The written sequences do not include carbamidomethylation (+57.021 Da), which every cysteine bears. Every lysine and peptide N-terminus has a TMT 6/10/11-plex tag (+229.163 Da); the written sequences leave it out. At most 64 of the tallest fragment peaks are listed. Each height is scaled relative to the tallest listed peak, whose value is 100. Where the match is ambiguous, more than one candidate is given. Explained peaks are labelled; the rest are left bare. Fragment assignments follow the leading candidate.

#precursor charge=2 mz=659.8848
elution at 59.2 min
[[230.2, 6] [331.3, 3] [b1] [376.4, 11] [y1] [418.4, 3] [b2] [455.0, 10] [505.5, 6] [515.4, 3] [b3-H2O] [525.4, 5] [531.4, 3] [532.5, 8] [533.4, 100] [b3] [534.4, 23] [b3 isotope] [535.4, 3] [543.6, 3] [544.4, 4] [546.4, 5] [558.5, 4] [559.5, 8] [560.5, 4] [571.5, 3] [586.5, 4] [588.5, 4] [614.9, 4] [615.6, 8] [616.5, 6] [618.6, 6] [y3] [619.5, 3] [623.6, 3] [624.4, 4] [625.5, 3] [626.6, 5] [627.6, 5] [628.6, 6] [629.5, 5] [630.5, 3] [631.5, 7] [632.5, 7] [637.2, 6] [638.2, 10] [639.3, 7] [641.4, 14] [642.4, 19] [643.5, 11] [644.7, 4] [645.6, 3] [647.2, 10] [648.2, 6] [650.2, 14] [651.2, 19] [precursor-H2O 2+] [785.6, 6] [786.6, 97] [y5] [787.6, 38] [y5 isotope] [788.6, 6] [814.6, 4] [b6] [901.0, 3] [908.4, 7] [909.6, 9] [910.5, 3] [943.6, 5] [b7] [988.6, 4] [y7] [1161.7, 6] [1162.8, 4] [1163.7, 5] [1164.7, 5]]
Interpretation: TSDPALEK
Match confidence: very strong
Alternatives: none
Modifications: only the fixed ones
Chemical formula: C52[13C]8H101N11[15N]2O19
Calculated monoisotopic mass: 1317.7546 Da
Precursor error: +0.4 ppm
Explained intensity: 51%
Cleavages seen: 6 of 7
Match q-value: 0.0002
Source protein: Probable proteinase (Synpcc7942_1622, Q31MR7)
Measured neutral mass: 1317.755 Da
Order not fixed by the main ion series: P4-A5

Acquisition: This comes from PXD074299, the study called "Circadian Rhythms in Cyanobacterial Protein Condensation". Species sampled: Synechococcus elongatus PCC 7942 = FACHB-805. The sample: strain: PCC 7942; time: dawn; extract: soluble supernatant fraction. enzyme=trypsin. Instrument = Orbitrap Fusion Lumos; fragmentation = CID. Fragments were measured at unit resolution, so match them within 0.5 m/z.